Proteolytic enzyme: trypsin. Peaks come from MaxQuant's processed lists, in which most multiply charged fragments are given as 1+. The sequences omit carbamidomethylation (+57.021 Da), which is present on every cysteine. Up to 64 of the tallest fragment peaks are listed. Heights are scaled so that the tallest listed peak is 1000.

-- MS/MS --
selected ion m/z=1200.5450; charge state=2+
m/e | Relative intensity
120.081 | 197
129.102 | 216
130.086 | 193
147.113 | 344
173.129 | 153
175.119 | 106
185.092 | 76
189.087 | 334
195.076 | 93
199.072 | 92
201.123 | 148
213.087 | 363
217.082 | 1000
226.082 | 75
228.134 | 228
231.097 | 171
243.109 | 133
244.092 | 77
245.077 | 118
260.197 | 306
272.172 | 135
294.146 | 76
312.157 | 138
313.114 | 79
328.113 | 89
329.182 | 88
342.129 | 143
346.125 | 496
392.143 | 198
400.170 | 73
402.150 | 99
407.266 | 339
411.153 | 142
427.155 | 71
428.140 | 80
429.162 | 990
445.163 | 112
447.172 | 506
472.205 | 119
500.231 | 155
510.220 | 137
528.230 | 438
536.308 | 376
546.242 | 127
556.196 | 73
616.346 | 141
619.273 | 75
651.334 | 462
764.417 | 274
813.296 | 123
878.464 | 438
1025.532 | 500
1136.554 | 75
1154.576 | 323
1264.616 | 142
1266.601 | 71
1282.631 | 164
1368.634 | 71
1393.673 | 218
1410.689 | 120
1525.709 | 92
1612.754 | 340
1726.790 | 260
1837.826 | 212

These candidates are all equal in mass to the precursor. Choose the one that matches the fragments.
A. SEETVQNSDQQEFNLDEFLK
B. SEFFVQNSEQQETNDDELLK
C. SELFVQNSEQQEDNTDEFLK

Option A: SEETVQNSDQQEFNLDEFLK. b and y ions that find a matching peak: 18 for A, 3 for B and 6 for C.

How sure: very high, 99%
Peak labels:
- imm(F), 120.081
- y(1)-H2O, 129.102
- y(1)-NH3, 130.086
- y(1), 147.113
- internal TV-CO, 173.129
- a(2), 189.087
- b(2)-H2O, 199.072
- internal TV, 201.123
- internal ET-H2O, 213.087
- b(2), 217.082
- internal VQ, 228.134
- internal ET, 231.097
- internal QN, 243.109
- internal DQ, 244.092
- internal DE, 245.077
- y(2), 260.197
- b(3)-H2O, 328.113
- internal TVQ, 329.182
- b(3), 346.125
- internal DEF, 392.143
- y(3), 407.266
- b(4)-H2O, 429.162
- b(4), 447.172
- internal NLDE, 472.205
- b(5)-H2O, 528.230
- y(4), 536.308
- b(5), 546.242
- y(5), 651.334
- y(6), 764.417
- y(7), 878.464
- y(8), 1025.532
- y(9)-H2O, 1136.554
- y(9), 1154.576
- y(10)-H2O, 1264.616
- y(10), 1282.631
- y(11)-NH3, 1393.673
- y(11), 1410.689
- y(12), 1525.709
- y(13), 1612.754
- y(14), 1726.790
- y(15)-NH3, 1837.826